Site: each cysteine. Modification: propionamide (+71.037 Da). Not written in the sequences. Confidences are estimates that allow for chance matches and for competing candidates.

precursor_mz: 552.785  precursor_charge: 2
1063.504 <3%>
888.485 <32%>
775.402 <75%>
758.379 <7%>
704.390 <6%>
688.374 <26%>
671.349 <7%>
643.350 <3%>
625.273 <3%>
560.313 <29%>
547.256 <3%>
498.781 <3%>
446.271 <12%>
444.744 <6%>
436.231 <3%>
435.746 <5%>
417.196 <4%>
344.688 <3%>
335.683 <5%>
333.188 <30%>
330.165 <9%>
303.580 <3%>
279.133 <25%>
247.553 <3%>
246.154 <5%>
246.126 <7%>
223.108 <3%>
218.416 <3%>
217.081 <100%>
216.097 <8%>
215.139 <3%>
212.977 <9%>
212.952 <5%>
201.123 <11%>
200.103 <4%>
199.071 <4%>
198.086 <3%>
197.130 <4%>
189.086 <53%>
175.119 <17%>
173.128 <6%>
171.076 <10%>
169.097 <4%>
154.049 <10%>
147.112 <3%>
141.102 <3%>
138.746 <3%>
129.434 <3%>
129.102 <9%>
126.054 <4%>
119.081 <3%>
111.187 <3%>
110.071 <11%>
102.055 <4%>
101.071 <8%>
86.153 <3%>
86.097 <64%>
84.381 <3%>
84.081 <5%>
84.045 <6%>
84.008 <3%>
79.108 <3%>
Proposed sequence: SELSQNISAR
Confidence: 99%
Modified residues: none; Intensity explained: 76%; Backbone bonds with an ion: 8 of 9; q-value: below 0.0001; Protein's organism: Bos taurus; Precursor neutral mass: 1103.555 Da; Residues the ladder does not order: S1-E2
Peak identities: 84.045 is imm E-H2O; 86.097 is imm L/I; 101.071 is imm Q; 102.055 is imm E; 173.128 is internal LS-CO; 175.119 is y1; 189.086 is a2; 198.086 is internal SQ-H2O; 199.071 is b2-H2O; 201.123 is internal LS; 216.097 is internal SQ; 217.081 is b2; 246.154 is y2; 330.165 is b3; 333.188 is y3; 335.683 is y6-H2O 2+; 344.688 is y6 2+; 417.196 is b4; 435.746 is y8-H2O 2+; 436.231 is y8-NH3 2+; 444.744 is y8 2+; 446.271 is y4; 560.313 is y5; 671.349 is y6-NH3; 688.374 is y6; 758.379 is y7-NH3; 775.402 is y7; 888.485 is y8

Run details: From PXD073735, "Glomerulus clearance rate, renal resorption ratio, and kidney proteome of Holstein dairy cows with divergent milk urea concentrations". The biological source of the sample is Bos taurus. Sample conditions: strain: German Holstein; material: kidney cortex and medulla; medium: total mixed ration, 15% crude protein. enzyme=trypsin. The instrument in this experiment was Q Exactive HF.